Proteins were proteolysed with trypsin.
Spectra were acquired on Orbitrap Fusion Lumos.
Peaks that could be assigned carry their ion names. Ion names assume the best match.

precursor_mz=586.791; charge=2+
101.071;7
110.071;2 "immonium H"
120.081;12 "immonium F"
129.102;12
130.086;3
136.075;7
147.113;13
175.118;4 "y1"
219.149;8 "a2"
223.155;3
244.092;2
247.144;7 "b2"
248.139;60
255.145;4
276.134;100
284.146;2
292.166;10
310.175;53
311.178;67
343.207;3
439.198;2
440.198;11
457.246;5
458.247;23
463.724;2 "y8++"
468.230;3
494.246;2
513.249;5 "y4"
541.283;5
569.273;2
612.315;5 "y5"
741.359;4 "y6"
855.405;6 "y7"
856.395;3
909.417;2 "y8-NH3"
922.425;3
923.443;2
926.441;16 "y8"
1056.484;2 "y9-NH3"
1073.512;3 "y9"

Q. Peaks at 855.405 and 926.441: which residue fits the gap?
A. The observed gap, 71.036, agrees with the residue mass of alanine (A), 71.037.

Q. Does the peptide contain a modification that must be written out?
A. No reportable modification.

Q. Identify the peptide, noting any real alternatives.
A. VFANEVNSHR (0.99)

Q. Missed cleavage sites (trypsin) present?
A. No site was missed.

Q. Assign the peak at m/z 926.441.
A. At m/z 926.441: y8, corresponding to the last 8 residues (ANEVNSHR), charge 1+.

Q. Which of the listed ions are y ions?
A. y1, y4, y5, y6, y7, y8 and y9.